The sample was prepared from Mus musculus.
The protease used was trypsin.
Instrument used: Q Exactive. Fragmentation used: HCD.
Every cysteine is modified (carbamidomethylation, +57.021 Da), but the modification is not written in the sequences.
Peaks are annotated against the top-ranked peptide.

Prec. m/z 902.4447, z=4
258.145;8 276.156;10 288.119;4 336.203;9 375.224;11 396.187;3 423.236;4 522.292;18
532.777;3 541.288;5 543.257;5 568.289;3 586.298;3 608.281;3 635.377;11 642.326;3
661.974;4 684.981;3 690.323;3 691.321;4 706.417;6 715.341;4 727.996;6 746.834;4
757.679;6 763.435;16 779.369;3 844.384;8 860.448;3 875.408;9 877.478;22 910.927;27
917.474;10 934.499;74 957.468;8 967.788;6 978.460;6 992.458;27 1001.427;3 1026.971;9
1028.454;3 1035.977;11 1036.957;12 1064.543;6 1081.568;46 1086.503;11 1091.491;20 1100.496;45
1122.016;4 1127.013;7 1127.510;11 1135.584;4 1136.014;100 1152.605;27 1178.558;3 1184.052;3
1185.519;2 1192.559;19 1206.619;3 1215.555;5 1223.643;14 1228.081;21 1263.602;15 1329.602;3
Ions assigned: 276.16 is y2 +EK; 375.22 is y3 +V; 522.29 is y4 +F; 635.38 is y5 +L; 706.42 is y6 +A; 763.44 is y7 +G; 877.48 is y8 +N; 934.50 is y9 +G; 1081.57 is y10 +F; 541.29 is y10²⁺; 1152.61 is y11 +A; 1223.64 is y12 +A; 336.20 is b3 +VVH; 423.24 is b4 +S; 586.30 is b5 +Y; 715.34 is b6 +E; 844.38 is b7 +E; 957.47 is b8 +L; 1086.50 is b9 +E; 1215.56 is b10 +E; 608.28 is b10²⁺; 1329.60 is b11 +N; 746.83 is b12²⁺ +Y; 875.41 is b14²⁺ +TR; 910.93 is b15²⁺ +A; 992.46 is b16²⁺ +Y; 661.97 is b16³⁺; 1035.98 is b17²⁺ +S; 1100.50 is b18²⁺ +E; 1136.01 is b19²⁺ +A; 757.68 is b19³⁺; 1192.56 is b20²⁺ +L; 1228.08 is b21²⁺ +A; 1263.60 is b22²⁺ +A; 967.79 is b26³⁺; 258.15 is y2-H2O; 860.45 is y8-NH3; 917.47 is y9-NH3; 1064.54 is y10-NH3; 532.78 is y10-NH3²⁺; 1135.58 is y11-NH3; 1206.62 is y12-NH3; 568.29 is b5-H2O; 1026.97 is b17-H2O²⁺; 1091.49 is b18-H2O²⁺; 1127.01 is b19-H2O²⁺; 1127.51 is b19-NH3²⁺; 1184.05 is b20-NH3²⁺; 288.12 is int SEA
Potential peptides:
- VVHSYEELEENYTRAYSEALAAFGNGALFVEK	99%
Error: +5.1 ppm
Backbone bonds with an ion: 27 of 31
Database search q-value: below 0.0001
Measured neutral mass: 3605.750 Da
Residues the ladder does not order: V1-H3, T13-R14, E31-K32